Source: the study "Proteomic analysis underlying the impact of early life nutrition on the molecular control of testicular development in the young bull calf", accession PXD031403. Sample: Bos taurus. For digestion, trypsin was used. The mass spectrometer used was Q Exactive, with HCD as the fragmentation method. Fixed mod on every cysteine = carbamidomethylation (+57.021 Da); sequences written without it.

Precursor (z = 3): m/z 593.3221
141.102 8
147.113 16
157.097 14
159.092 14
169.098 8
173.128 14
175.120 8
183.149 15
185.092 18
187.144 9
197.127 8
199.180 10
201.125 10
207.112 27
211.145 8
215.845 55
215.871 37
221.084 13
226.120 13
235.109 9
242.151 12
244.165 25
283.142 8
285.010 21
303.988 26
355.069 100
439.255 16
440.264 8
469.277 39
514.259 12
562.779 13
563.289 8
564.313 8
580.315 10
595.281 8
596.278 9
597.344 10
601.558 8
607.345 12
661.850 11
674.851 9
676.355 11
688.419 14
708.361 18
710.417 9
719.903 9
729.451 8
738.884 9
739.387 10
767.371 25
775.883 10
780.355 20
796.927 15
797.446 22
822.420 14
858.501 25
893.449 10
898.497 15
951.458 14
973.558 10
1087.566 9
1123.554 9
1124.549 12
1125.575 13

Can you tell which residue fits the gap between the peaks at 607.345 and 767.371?
A difference of 160.026 is observed; it matches cysteine (C) with carbamidomethylation, residue mass 160.031.

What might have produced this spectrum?
PLIDPACITSIQPGAPK
How sure: confident
Not ruled out: none

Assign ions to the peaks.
{"147.11": "y1", "183.15": "a2", "211.15": "b2", "226.12": "internal PGA", "244.17": "y2", "283.14": "internal QPG", "439.26": "b4", "469.28": "y5", "580.32": "y6-NH3", "607.35": "b6", "661.85": "y13-NH3 2+", "710.42": "y7", "767.37": "b7", "797.45": "y8", "898.50": "y9"}

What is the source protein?
non-specific serine/threonine protein kinase (PAK4, A0AAF6DLY7), residues 84 to 100.